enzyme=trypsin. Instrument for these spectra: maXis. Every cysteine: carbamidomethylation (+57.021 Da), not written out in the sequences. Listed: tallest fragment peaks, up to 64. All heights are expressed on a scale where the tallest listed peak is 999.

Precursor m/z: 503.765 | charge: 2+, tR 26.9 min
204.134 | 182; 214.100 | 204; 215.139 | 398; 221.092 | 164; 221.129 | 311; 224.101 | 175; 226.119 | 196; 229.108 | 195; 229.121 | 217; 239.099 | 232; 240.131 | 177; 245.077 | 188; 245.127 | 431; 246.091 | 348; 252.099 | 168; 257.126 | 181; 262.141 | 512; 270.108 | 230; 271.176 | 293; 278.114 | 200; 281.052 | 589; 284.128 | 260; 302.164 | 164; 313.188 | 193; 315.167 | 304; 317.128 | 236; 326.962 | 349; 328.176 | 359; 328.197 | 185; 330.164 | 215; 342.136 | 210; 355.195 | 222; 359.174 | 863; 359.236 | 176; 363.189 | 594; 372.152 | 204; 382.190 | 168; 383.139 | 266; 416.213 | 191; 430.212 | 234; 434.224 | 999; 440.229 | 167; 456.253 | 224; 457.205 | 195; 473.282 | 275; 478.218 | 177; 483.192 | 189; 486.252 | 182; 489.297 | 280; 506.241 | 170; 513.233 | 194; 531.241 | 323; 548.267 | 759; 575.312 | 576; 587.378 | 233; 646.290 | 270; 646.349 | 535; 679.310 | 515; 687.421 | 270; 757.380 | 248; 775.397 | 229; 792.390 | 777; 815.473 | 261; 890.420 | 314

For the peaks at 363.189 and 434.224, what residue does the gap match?
Difference 71.035, in line with alanine (A) (residue mass 71.037).

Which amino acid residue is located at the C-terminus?
The residue is lysine (K).

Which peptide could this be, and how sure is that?
TILMNATDK
Posterior probability: 0.99

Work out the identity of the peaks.
b2 215.139
y2 262.141
int MNA 317.128
int LMN 359.174
y3 363.189
y4-H2O 416.213
int LMNA 430.212
y4 434.224
y5-NH3 531.241
y5 548.267
y6 679.310
y7 792.390

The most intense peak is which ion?
Assignment for m/z 434.224: y4, i.e. the last 4 residues (ATDK), charge 1+.

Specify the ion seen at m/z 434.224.
That peak, m/z 434.224, is y4: the last 4 residues (ATDK), charge 1+.

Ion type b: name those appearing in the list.
b2.